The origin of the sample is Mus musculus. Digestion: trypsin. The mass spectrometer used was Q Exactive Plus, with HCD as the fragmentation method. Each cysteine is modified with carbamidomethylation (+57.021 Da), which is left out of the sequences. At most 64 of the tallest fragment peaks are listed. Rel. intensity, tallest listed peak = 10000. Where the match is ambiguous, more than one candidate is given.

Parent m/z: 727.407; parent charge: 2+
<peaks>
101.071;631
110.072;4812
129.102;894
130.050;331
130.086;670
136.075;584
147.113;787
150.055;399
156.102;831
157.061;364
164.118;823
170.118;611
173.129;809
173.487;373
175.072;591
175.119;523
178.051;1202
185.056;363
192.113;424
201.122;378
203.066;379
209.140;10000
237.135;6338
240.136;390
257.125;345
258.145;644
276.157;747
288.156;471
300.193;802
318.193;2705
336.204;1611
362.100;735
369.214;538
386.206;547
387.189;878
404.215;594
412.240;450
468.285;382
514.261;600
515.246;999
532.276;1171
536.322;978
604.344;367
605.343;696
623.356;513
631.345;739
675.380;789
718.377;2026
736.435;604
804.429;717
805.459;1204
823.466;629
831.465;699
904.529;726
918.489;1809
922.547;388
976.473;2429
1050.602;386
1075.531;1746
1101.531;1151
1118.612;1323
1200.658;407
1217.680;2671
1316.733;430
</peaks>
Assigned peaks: 101.071 Q immonium | 110.072 H immonium | 129.102 y1-H2O | 130.086 y1-NH3 | 147.113 y1 | 173.129 int(SI-CO) | 201.122 int(SI) | 209.140 a2 | 237.135 b2 | 257.125 int(QQ) | 258.145 y2-H2O | 276.157 y2 | 288.156 int(K[Lactyl]S) | 300.193 int(VK[Lactyl]) | 318.193 b3-H2O | 336.204 b3 | 386.206 y3-H2O | 387.189 y3-NH3 | 404.215 y3 | 412.240 b7²⁺ | 514.261 y4-H2O | 515.246 y4-NH3 | 532.276 y4 | 536.322 b4 | 605.343 b5-H2O | 623.356 b5 | 631.345 y5 | 718.377 y6 | 736.435 b6 | 805.459 b7-H2O | 823.466 b7 | 831.465 y7 | 904.529 b8-H2O | 918.489 y8 | 922.547 b8 | 1050.602 b9 | 1118.612 y9 | 1200.658 y10-NH3 | 1217.680 y10 | 1316.733 y11
Candidates:
1) HVVK[Lactyl]SISVQQEK, 90%
Chemical formula: C63H108N18O21 | Calculated mass: 1452.7936 Da | Matched intensity: 76% | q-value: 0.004 | Source protein: ATP synthase peripheral stalk subunit b, mitochondrial (Atp5pb, Q9CQQ7) | Location: 222-233 | Protein's organism: Mus musculus | Neutral mass: 1452.799 Da | Order not shown by the fragments: none